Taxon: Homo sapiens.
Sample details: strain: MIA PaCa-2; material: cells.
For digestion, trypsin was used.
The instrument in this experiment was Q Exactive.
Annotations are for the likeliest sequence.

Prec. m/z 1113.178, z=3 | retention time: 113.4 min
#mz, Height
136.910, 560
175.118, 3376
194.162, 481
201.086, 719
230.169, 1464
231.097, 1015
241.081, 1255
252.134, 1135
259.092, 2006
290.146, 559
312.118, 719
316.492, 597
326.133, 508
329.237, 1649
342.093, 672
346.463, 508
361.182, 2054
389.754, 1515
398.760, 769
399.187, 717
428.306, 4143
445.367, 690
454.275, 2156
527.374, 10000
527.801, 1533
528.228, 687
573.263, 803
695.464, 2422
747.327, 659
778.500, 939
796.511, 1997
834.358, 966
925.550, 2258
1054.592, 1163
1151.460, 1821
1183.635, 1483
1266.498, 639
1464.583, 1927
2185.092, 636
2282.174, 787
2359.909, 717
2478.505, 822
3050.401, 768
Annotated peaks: 175.118 -> y1 +R | 290.146 -> y2 +D | 747.327 -> y6 | 834.358 -> y7 +S | 1151.460 -> y10 +GEM | 1266.498 -> y11 +D | 1464.583 -> y13 +PT | 329.237 -> b1 +(tmt)-V | 428.306 -> b2 +V | 527.374 -> b3 +V | 695.464 -> b5 +PA | 796.511 -> b6 +T | 925.550 -> b7 +E | 1054.592 -> b8 +E | 1183.635 -> b9 +E | 778.500 -> b6-H2O | 201.086 -> internal EA | 231.097 -> internal TE | 241.081 -> internal EE-H2O | 259.092 -> internal EE | 399.187 -> internal PATE | 528.228 -> internal PATEE | 230.169 -> cleaved tag
Putative peptide: (tmt)-VVVPATEEEAEVDEFPTDGEMSAQEEDR (high)
Modifications: a TMT 6/10/11-plex tag on the N-terminus; Cleavages seen: 15 of 27; Source protein: Pescadillo homolog (PES1, O00541); Organism: Homo sapiens; Precursor neutral mass: 3336.512 Da